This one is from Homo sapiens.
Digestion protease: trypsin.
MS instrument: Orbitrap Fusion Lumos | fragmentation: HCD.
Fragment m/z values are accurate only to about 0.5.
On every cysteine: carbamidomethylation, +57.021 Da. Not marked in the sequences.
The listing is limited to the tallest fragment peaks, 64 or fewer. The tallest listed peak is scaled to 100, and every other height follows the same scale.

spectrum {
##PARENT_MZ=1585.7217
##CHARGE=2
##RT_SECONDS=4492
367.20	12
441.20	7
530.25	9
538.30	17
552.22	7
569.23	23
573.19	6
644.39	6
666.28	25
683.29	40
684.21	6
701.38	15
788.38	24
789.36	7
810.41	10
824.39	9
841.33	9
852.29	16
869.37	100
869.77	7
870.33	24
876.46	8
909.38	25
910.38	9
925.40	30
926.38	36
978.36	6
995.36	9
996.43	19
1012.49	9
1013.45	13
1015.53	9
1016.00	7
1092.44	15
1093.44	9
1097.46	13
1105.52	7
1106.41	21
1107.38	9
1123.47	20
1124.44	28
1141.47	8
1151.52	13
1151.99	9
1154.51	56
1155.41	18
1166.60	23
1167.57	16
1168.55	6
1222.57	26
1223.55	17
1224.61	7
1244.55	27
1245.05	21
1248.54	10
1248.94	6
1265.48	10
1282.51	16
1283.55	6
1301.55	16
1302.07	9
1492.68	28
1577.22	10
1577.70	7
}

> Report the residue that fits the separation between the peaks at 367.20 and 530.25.
Difference 163.05, in line with tyrosine (Y) (residue mass 163.06).

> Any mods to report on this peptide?
Yes. To be listed: cyclisation to pyroglutamate on the N-terminus.

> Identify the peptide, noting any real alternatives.
1. [Gln->pyro-Glu]-QTNNQNWGSQPIAQQPLQGGDHSGNYGYK (very high, 99%)

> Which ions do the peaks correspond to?
y3 at 367.20 | b4 at 441.20 | y4 at 530.25 | b5-17 at 552.22 | b5 at 569.23 | y5 at 644.39 | b6-17 at 666.28 | b6 at 683.29 | b6 13C at 684.21 | y6 at 701.38 | y7 at 788.38 | y7 13C at 789.36 | a7 at 841.33 | b7-17 at 852.29 | b7 at 869.37 | b8-17 at 909.38 | b8-17 13C at 910.38 | y8 at 925.40 | b8 at 926.38 | b9-18 at 995.36 | b9-17 at 996.43 | b9 at 1013.45 | y19^2 at 1015.53 | y10 at 1097.46 | b10-18 at 1123.47 | b10-17 at 1124.44 | b10 at 1141.47 | y22^2 at 1151.52 | y11 at 1154.51 | y11 13C at 1155.41 | y23^2 at 1244.55 | y12-17 at 1265.48 | y12 at 1282.51 | y12 13C at 1283.55 | y24^2 at 1301.55 | y14 at 1492.68

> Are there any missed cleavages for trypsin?
None were missed.

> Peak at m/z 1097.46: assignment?
Ion: y10. m/z: 1097.46. Corresponds to the last 10 residues (GDHSGNYGYK), charge 1+.